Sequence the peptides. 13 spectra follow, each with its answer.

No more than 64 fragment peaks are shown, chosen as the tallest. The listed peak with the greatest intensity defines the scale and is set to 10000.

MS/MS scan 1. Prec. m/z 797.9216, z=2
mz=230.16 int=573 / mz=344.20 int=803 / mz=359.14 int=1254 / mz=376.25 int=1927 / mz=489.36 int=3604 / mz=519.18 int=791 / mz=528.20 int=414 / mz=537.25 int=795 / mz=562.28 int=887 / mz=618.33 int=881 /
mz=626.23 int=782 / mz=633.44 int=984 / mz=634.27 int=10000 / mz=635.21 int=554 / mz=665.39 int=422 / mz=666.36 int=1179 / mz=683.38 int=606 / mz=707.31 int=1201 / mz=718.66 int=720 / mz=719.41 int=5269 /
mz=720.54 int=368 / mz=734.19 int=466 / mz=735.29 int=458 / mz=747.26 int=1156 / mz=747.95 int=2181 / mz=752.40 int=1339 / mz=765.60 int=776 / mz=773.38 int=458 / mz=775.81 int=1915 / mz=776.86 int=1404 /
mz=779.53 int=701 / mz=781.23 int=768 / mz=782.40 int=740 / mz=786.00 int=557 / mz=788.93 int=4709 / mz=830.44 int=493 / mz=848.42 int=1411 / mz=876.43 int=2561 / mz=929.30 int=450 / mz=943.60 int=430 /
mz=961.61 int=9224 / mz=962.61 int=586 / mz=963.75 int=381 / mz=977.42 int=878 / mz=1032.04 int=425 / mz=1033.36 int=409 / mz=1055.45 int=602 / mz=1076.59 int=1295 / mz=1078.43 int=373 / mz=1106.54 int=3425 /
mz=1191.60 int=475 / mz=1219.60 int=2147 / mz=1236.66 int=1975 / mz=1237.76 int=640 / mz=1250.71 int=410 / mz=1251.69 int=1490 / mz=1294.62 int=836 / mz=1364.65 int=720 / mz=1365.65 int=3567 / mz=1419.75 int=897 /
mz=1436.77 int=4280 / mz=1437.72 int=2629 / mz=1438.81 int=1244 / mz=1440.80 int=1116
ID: [TMT6plex]-EC[Carbamidomethyl]DLETELK[TMT6plex], 99%
Peaks accounted for:
634.27 → b3
961.61 → y6
719.41 → y4
788.93 → p-H2O++
489.36 → y2
1106.54 → b7
876.43 → b5
1219.60 → b8
1236.66 → y8
376.25 → y1
848.42 → y5
1076.59 → y7
359.14 → b1
747.26 → b4
618.33 → y3
977.42 → b6
519.18 → b2
1237.76 → y8 M+1
962.61 → y6 M+1
635.21 → b3 M+1
830.44 → y5-H2O
1191.60 → a8
943.60 → y6-H2O
1078.43 → a7
720.54 → y4 M+1

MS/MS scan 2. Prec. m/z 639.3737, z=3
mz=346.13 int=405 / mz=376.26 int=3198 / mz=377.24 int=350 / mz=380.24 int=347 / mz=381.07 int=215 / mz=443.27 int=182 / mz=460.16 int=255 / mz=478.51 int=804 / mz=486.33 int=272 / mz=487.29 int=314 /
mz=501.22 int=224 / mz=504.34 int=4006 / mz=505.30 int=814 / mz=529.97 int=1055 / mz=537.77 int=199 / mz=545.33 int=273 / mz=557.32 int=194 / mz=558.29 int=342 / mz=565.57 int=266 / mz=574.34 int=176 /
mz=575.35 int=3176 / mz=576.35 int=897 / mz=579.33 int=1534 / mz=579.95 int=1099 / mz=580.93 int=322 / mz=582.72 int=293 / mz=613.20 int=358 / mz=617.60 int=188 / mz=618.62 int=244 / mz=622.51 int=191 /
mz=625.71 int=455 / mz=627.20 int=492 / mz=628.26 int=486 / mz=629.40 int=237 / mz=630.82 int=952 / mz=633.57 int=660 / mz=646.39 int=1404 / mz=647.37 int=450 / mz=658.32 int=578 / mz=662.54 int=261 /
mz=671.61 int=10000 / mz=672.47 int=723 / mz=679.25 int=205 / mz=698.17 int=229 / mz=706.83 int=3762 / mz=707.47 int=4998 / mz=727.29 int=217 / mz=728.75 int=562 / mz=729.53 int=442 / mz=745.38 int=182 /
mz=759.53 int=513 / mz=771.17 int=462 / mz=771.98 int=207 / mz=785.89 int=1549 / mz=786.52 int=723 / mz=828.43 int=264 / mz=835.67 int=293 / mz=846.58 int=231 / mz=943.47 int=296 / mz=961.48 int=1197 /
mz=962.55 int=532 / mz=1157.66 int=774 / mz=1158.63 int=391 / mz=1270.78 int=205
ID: [TMT6plex]-SLDLSTDPVLAAQK[TMT6plex], 99%
Peaks accounted for:
671.61 → b11++
504.34 → y2
706.83 → b12++
376.26 → y1
575.35 → y3
579.33 → b9++
646.39 → y4
961.48 → b7
529.97 → b8++
576.35 → y3 M+1
505.30 → y2 M+1
478.51 → y7++
1157.66 → b9
658.32 → b4
962.55 → b7 M+1
759.53 → y5
647.37 → y4 M+1
1158.63 → b9 M+1
377.24 → y1 M+1
380.24 → y5++
558.29 → y3-NH3
487.29 → y2-NH3
943.47 → b7-H2O
545.33 → b3
486.33 → y2-H2O
828.43 → b6-H2O
846.58 → b6
1270.78 → b10
557.32 → y3-H2O
745.38 → b5

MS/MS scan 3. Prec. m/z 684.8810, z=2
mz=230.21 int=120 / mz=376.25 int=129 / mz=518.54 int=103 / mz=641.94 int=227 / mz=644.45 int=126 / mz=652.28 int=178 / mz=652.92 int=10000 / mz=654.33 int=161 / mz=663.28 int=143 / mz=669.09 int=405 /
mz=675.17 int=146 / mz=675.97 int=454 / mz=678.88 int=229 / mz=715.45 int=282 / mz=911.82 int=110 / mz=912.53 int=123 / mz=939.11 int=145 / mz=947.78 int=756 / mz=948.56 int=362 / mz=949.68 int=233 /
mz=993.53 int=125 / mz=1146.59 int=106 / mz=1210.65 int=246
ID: [TMT6plex]-YNM[Oxidation]PLEK[TMT6plex], 90%
Peaks accounted for:
675.97 → p-H2O++
715.45 → y4
654.33 → b3
376.25 → y1
993.53 → b6

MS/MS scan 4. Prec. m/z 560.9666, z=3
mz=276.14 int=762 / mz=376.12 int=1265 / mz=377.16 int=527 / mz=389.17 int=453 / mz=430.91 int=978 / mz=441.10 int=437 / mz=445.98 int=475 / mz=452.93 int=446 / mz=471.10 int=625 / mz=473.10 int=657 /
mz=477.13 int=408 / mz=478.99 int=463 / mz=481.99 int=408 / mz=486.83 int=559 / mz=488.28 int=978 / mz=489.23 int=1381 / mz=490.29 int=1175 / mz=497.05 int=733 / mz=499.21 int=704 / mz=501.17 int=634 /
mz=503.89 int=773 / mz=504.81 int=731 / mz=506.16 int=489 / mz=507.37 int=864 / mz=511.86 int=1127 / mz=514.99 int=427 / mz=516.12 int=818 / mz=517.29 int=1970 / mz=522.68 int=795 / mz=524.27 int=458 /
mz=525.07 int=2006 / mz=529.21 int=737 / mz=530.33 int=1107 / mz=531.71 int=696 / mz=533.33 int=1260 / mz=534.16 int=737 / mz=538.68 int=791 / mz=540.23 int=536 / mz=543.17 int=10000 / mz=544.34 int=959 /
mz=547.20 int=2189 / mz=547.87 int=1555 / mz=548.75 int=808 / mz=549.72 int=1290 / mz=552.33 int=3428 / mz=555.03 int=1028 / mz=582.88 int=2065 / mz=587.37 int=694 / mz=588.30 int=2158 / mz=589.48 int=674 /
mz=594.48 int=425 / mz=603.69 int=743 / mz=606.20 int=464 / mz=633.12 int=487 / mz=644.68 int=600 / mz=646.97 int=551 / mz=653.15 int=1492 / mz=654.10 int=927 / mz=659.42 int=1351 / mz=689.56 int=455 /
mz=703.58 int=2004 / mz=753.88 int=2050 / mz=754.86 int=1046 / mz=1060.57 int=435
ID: [TMT6plex]-TWTAADFAAQITR, 99%
Peaks accounted for:
547.20 → b8++
588.30 → y5
582.88 → y11++ or b9++
753.88 → b12++
703.58 → b11++
517.29 → y4 or b2
489.23 → a2
659.42 → y6
511.86 → b7++
555.03 → p-H2O+++
276.14 → y2
497.05 → y9++
589.48 → y5 M+1
646.97 → b10++
689.56 → b4
389.17 → y3

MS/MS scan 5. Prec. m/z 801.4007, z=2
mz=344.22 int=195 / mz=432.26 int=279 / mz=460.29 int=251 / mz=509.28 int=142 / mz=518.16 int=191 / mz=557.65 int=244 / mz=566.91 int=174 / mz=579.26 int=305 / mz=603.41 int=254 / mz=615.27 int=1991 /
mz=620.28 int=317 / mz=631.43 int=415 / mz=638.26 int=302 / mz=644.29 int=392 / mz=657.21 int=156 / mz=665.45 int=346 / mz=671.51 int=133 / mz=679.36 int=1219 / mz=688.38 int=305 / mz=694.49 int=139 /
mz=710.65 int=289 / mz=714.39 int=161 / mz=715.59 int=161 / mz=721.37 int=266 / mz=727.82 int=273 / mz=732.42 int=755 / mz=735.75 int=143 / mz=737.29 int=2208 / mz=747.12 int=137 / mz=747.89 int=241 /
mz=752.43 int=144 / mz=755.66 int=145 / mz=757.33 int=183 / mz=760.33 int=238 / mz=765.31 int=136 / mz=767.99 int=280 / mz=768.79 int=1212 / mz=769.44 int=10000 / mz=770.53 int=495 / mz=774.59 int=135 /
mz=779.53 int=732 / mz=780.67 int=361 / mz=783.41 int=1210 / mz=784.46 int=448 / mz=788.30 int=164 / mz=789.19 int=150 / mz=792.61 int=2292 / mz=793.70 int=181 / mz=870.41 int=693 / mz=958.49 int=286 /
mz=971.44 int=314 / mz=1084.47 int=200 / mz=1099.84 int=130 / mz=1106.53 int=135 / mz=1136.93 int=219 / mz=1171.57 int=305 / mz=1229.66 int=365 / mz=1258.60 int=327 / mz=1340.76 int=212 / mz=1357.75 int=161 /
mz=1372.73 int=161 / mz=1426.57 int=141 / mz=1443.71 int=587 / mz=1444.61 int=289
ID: [TMT6plex]-NSSLTPERDQPE, 99%
Peaks accounted for:
792.61 → p-H2O++
615.27 → b9++
679.36 → b10++
732.42 → b5
870.41 → y7
631.43 → b4
644.29 → y5
1229.66 → b9
1258.60 → y11
971.44 → y8
1171.57 → y10
958.49 → b7
603.41 → a4
1340.76 → b10-NH3
1357.75 → b10

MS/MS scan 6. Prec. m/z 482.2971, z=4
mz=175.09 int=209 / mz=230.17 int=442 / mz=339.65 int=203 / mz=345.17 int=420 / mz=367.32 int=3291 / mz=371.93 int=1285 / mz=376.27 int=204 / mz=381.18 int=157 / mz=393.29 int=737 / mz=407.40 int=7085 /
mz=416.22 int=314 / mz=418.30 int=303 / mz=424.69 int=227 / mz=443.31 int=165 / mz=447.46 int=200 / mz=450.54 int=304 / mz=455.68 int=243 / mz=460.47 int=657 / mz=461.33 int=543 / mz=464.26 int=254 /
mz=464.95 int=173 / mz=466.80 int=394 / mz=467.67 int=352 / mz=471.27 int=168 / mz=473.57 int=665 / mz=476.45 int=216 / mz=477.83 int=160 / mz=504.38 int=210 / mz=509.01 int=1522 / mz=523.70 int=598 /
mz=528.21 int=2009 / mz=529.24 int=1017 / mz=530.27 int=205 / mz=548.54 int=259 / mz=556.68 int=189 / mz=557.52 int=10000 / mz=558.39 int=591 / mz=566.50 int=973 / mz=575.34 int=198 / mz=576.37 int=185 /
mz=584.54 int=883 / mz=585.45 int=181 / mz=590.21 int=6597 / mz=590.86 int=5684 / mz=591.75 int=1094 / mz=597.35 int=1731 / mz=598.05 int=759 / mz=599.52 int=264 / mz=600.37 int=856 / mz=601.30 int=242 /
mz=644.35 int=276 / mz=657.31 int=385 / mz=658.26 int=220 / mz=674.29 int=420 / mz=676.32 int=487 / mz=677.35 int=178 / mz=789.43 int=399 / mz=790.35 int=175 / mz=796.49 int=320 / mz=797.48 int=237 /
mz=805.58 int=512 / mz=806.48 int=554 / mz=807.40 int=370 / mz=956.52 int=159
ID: [TMT6plex]-DAIAGRPPADK[TMT6plex]K[TMT6plex], 99%
Peaks accounted for:
557.52 → y6++
407.40 → b6++
367.32 → y2++
528.21 → y11+++
597.35 → b10++
509.01 → y5++
371.93 → y6+++
600.37 → b4
345.17 → b1
657.31 → b5
416.22 → b2
601.30 → b4 M+1
376.27 → y1

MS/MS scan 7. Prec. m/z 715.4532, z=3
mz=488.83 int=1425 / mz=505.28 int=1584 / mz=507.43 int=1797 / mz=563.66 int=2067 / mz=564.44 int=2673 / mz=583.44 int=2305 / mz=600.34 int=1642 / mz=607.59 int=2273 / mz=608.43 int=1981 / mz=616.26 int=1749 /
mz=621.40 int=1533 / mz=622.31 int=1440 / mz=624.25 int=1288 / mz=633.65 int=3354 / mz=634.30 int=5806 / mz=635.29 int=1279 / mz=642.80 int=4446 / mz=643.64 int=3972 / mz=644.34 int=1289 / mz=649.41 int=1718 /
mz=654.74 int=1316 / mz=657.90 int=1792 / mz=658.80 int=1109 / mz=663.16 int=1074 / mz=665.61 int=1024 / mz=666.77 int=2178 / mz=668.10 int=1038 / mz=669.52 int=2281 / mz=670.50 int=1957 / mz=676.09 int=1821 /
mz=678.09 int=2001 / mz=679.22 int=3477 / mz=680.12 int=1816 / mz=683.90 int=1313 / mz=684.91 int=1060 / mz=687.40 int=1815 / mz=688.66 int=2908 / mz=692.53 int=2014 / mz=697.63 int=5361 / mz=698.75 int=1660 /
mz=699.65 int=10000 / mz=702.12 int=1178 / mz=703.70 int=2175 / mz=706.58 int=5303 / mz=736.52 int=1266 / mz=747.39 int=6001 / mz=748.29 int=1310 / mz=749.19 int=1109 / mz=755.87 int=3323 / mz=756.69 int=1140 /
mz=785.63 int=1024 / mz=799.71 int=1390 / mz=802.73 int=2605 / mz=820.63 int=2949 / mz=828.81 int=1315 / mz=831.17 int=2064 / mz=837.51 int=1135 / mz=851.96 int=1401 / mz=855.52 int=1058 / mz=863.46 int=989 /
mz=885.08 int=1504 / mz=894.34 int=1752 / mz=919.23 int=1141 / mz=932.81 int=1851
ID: [TMT6plex]-K[TMT6plex]LALELSALIEEK[TMT6plex], 99%
Peaks accounted for:
699.65 → b9++
747.39 → y4
634.30 → y3
642.80 → b8++
755.87 → b10++
820.63 → b11++
607.59 → b7++
687.40 → y10++
505.28 → y2
885.08 → b12++
748.29 → y4 M+1
635.29 → y3 M+1

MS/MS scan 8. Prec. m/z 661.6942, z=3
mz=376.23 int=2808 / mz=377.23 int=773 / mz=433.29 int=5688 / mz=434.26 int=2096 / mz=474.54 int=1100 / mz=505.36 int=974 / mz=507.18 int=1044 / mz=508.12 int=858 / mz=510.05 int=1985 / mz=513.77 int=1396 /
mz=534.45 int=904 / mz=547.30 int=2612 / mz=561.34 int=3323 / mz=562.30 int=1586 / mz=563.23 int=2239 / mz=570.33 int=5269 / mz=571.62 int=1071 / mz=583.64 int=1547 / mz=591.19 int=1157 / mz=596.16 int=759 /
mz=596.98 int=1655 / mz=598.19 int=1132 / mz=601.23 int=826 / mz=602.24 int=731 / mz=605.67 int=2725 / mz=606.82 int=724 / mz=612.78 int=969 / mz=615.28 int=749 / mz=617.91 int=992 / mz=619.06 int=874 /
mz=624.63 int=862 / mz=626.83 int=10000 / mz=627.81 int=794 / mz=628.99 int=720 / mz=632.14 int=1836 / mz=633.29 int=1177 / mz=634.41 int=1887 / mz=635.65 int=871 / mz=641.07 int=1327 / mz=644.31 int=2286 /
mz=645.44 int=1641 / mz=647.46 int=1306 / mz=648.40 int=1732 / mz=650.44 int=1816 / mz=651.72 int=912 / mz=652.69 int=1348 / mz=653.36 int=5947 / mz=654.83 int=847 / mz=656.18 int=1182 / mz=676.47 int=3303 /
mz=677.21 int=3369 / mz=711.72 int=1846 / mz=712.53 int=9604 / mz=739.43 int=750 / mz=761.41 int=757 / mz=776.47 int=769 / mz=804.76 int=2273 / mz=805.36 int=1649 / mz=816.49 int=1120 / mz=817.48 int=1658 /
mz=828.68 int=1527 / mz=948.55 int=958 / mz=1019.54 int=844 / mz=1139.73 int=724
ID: [TMT6plex]-AFAELWAFDAAQGK[TMT6plex], 90%
Peaks accounted for:
433.29 → y2
561.34 → y3
676.47 → b10++
376.23 → y1
434.26 → y2 M+1
510.05 → b7++ or y8-H2O++
648.40 → b4
562.30 → y3 M+1
641.07 → b9++
1019.54 → y8-NH3
377.23 → y1 M+1
761.41 → b5
615.28 → y4-NH3

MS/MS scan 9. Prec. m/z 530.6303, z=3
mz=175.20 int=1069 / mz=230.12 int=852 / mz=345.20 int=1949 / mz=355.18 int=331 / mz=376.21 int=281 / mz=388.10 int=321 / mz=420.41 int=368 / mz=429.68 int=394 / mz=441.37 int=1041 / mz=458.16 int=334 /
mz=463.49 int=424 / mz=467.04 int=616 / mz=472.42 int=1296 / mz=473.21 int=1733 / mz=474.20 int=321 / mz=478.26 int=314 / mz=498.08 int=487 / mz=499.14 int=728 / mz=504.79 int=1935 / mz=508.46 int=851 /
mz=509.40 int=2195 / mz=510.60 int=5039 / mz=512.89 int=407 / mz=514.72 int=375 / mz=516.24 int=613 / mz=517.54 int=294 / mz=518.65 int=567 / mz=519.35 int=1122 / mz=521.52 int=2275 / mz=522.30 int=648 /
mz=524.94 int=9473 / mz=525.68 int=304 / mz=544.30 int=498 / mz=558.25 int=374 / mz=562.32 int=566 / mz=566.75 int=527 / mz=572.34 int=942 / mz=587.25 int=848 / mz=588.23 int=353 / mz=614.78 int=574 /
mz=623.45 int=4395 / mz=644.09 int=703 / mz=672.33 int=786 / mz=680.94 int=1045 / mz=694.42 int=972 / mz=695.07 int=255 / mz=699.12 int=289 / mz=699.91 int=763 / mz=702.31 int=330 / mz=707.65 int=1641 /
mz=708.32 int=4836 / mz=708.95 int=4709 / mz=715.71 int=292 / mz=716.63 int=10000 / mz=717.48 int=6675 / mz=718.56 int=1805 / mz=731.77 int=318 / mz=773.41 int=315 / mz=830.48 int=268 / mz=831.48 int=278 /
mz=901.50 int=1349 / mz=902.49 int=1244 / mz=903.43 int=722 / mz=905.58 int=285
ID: [TMT6plex]-DLNHGK[TMT6plex]YER, 99%
Peaks accounted for:
524.94 → p-H2O+++
708.32 → b8++
623.45 → y8++
345.20 → b1
175.20 → y1
441.37 → y5++
572.34 → b3
644.09 → b7++
562.32 → b6++
544.30 → a3
458.16 → b2
355.18 → b4++

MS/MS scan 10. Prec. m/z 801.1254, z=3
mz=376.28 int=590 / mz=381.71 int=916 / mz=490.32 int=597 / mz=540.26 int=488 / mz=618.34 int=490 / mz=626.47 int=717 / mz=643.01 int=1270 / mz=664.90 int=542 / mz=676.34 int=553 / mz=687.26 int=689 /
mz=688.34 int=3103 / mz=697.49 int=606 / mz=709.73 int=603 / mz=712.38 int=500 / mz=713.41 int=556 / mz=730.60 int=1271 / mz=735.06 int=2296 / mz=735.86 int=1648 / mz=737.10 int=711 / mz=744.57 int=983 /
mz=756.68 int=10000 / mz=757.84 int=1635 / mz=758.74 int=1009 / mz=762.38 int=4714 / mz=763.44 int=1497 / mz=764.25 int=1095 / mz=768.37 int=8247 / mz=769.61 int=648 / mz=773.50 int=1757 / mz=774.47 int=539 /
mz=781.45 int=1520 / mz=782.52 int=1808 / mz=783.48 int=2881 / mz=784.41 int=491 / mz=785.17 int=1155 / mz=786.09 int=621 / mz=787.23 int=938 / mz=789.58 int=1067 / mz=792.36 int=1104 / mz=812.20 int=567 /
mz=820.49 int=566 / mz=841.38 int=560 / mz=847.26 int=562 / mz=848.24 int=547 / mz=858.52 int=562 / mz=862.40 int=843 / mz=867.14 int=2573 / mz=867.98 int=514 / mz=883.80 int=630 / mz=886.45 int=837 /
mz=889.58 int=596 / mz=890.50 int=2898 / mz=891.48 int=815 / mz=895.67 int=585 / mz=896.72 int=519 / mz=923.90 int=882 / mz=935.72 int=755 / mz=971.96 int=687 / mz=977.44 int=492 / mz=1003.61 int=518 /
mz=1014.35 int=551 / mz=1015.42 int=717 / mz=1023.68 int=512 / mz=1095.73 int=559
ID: [TMT6plex]-LAVIGVLQNFNIQPC[Carbamidomethyl]EK[TMT6plex], 99%
Peaks accounted for:
756.68 → b12++
762.38 → y4
890.50 → y5
782.52 → b6
763.44 → y4 M+1
643.01 → b10++
381.71 → y4++
891.48 → y5 M+1
626.47 → b4
376.28 → y1
895.67 → b7
820.49 → b13++
1003.61 → y6
1023.68 → b8

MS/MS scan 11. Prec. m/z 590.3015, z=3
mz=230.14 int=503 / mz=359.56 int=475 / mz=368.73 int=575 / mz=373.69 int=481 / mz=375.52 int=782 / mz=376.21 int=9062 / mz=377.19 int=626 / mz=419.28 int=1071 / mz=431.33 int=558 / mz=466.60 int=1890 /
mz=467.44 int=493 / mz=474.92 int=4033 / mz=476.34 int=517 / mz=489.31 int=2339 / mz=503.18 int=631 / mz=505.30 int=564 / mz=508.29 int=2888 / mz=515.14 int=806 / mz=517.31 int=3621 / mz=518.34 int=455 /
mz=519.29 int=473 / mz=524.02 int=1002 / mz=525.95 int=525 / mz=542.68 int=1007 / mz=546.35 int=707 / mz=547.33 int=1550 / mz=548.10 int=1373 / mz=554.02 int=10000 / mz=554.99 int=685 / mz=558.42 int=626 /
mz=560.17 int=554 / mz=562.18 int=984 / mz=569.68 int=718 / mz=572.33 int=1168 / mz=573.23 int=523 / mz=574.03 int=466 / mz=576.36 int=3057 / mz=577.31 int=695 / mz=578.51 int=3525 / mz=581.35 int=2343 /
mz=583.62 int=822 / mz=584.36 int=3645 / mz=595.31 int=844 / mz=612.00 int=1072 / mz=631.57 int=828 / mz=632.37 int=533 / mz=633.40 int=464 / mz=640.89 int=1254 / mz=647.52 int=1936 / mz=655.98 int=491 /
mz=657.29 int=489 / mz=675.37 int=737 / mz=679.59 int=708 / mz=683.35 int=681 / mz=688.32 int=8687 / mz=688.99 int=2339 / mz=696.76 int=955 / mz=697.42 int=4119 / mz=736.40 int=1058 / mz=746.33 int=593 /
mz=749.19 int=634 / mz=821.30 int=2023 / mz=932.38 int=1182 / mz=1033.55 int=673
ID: [TMT6plex]-NC[Carbamidomethyl]ELDATC[Carbamidomethyl]SIK[TMT6plex], 99%
Peaks accounted for:
376.21 → y1
688.32 → b10-H2O++
697.42 → b10++
584.36 → p-H2O+++
517.31 → b7++
576.36 → y3
508.29 → b7-H2O++
489.31 → y2
466.60 → b6++
640.89 → b9++
932.38 → b6
419.28 → y5++
736.40 → y4
577.31 → y3 M+1
1033.55 → b7
377.19 → y1 M+1
558.42 → y3-H2O
746.33 → b4
368.73 → y4++
431.33 → b5++

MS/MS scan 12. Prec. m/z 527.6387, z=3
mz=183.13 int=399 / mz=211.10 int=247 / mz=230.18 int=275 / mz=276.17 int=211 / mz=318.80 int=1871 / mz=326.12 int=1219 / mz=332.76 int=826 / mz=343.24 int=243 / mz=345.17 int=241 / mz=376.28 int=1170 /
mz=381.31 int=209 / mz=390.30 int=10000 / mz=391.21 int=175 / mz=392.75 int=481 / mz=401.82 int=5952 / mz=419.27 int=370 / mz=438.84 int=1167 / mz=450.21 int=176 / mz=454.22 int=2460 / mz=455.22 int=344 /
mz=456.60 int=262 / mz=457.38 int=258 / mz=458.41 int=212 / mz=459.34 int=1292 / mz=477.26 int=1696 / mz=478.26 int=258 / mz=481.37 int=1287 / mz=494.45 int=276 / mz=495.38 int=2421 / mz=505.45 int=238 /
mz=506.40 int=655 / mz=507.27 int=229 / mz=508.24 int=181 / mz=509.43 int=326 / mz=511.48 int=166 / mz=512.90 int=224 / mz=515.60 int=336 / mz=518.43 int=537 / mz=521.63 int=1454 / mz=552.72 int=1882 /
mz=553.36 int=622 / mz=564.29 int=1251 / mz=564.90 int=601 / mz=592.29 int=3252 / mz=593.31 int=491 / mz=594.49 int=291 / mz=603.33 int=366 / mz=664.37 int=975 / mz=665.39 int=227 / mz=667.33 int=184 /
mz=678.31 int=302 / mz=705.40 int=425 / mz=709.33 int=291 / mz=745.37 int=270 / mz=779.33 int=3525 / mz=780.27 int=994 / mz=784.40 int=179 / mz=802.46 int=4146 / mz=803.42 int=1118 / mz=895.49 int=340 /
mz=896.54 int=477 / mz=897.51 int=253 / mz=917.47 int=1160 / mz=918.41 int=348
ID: [TMT6plex]-SHPLDPIDTK[TMT6plex], 99%
Peaks accounted for:
390.30 → b5++
401.82 → y5++
802.46 → y5
779.33 → b5
592.29 → y3
454.22 → b2
495.38 → b7++
552.72 → b8++
477.26 → y2
521.63 → p-H2O+++
459.34 → y6++
564.29 → y8++
376.28 → y1
438.84 → b6++
917.47 → y6
803.42 → y5 M+1
780.27 → b5 M+1
664.37 → b4
332.76 → b4++
593.31 → y3 M+1
705.40 → y4
603.33 → b9++
918.41 → y6 M+1
455.22 → b2 M+1
478.26 → y2 M+1
665.39 → b4 M+1
276.17 → b3++

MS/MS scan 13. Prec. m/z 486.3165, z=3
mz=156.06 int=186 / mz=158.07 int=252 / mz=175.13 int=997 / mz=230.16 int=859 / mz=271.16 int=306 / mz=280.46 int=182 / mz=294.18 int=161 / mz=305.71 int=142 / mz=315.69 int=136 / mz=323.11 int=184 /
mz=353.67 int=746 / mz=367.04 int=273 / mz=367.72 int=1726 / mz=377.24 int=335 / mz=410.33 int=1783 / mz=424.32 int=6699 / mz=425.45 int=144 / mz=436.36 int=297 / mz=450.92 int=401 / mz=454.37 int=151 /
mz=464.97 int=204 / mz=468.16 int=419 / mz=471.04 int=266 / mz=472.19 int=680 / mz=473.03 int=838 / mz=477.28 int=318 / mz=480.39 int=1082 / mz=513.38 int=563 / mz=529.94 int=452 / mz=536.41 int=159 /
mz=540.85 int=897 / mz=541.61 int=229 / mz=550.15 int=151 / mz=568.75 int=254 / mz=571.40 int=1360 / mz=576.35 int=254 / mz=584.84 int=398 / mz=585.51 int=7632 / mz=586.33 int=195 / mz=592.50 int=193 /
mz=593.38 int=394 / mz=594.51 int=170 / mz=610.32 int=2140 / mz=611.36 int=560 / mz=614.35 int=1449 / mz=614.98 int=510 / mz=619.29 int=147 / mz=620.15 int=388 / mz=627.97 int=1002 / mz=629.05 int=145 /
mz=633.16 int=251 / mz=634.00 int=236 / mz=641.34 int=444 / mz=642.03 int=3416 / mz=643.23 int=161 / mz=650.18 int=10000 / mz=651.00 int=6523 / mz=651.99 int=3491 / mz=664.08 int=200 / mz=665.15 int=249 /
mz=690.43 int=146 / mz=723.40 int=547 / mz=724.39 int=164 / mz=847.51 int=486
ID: [TMT6plex]-FK[TMT6plex]LPPQLR, 99%
Peaks accounted for:
585.51 → b6++
424.32 → b3++
642.03 → b7++
610.32 → y5
367.72 → b2++
480.39 → p-H2O+++
175.13 → y1
540.85 → y7++
473.03 → b4++
513.38 → y4
611.36 → y5 M+1
723.40 → y6
847.51 → b3
377.24 → b1
271.16 → y2-NH3
576.35 → b6-H2O++
158.07 → y1-NH3
724.39 → y6 M+1

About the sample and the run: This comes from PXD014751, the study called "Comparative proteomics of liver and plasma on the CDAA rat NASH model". Source organism: Rattus norvegicus. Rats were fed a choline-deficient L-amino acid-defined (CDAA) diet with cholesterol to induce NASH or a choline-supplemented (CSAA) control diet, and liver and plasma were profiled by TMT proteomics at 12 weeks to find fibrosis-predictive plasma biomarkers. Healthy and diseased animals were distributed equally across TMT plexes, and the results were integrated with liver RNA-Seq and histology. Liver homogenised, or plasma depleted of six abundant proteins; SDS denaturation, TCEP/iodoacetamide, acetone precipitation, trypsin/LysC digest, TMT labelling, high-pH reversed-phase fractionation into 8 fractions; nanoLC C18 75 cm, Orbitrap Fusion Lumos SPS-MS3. Recorded for this sample: strain: Han Wistar (RjHan:WI); time: 12 weeks on diet; diet: CDAA and CSAA animals mixed in one TMT plex. The proteins underwent trypsin digestion. Measured on Orbitrap Fusion Lumos (CID). Expect fragment mass errors of up to 0.5 m/z.